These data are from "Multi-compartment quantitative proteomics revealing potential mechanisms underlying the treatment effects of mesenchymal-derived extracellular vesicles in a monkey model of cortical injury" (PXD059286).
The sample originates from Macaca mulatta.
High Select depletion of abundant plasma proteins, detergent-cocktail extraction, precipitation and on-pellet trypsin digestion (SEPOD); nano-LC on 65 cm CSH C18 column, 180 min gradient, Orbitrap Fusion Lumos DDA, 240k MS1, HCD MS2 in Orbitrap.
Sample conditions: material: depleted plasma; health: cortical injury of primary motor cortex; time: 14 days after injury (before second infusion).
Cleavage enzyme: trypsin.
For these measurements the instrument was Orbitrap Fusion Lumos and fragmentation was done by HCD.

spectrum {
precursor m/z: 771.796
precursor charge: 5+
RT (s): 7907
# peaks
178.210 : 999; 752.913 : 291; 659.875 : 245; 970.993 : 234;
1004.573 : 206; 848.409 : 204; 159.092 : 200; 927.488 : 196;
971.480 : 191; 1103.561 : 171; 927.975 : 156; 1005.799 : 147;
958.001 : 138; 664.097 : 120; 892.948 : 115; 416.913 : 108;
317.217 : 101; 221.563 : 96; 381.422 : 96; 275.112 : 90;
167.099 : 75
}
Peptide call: EALKLEEGKHYLM(+15.99)WGLSSDFWGEKPNLSYIIGK 0.60
Neutral mass: 3853.944 Da
Explained peaks:
ion	m/z
y3+	317.217
y9+	1004.573
y12++	659.875
y13++	752.913
y16++	927.488
y17++	970.993
b16++	958.001
b15-NH3++	892.948
immonium W	159.092